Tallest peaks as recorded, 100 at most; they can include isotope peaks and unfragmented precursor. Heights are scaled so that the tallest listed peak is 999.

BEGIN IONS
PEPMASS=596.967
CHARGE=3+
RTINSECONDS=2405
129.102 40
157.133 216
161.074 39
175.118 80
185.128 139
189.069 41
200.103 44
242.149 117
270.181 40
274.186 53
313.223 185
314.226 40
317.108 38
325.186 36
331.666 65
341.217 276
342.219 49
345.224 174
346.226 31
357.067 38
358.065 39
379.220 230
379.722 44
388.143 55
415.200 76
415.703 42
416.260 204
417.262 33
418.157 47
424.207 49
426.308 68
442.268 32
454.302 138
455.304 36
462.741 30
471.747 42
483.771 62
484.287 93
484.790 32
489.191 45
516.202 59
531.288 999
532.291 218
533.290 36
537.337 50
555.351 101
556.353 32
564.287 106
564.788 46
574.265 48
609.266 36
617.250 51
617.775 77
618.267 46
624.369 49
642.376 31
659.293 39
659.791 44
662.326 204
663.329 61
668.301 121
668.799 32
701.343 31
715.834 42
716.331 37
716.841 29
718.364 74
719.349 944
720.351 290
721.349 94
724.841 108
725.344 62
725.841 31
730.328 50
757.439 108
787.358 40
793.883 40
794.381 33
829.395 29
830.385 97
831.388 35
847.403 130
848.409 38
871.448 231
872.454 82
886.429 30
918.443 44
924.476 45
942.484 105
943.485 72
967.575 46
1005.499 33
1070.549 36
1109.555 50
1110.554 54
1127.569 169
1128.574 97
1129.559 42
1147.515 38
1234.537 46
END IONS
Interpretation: AIGVLTSGGDAQGMN(deam)AAVR - firm
PTMs: deamidation on N15
Chemical formula: C73H125N23O27S
Matched intensity: 80%
Measured neutral mass: 1787.879 Da
Order not fixed by the main ion series: A1-I2, G8-D10
Matched peaks:
mz,ion
175.118,y(1)
274.186,y(2)
345.224,y(3)
416.260,y(4)
531.288,y(5)
662.326,y(6)
331.666,y(6)(2+)
719.349,y(7)
847.403,y(8)
424.207,y(8)(2+)
918.443,y(9)
1147.515,y(12)
574.265,y(12)(2+)
1234.537,y(13)
617.775,y(13)(2+)
668.301,y(14)(2+)
724.841,y(15)(2+)
185.128,b(2)
242.149,b(3)
341.217,b(4)
454.302,b(5)
555.351,b(6)
642.376,b(7)
871.448,b(10)
942.484,b(11)
1070.549,b(12)
1127.569,b(13)
830.385,y(8)-NH3
609.266,y(13)-NH3(2+)
659.293,y(14)-H2O(2+)
659.791,y(14)-NH3(2+)
715.834,y(15)-H2O(2+)
793.883,y(17)-H2O(2+)
537.337,b(6)-H2O
624.369,b(7)-H2O
924.476,b(11)-H2O
1109.555,b(13)-H2O
1110.554,b(13)-NH3
157.133,a(2)
313.223,a(4)
426.308,a(5)
161.074,internal GM-CO
189.069,internal GM
200.103,internal AQ
270.181,internal IGV
317.108,internal SGGD
314.226,a(4)+i
342.219,b(4)+i
346.226,y(3)+i
417.262,y(4)+i
455.304,b(5)+i
532.291,y(5)+i
533.290,y(5)+2i
556.353,b(6)+i
663.329,y(6)+i
668.799,y(14)(2+)+i
716.331,y(15)-H2O(2+)+i
720.351,y(7)+i
721.349,y(7)+2i
725.344,y(15)(2+)+i
725.841,y(15)(2+)+2i
794.381,y(17)-H2O(2+)+i
831.388,y(8)-NH3+i
848.409,y(8)+i
872.454,b(10)+i
943.485,b(11)+i
1128.574,b(13)+i

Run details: The sample was taken from Homo sapiens. The digesting enzyme was trypsin. The peptide ions were fragmented by HCD.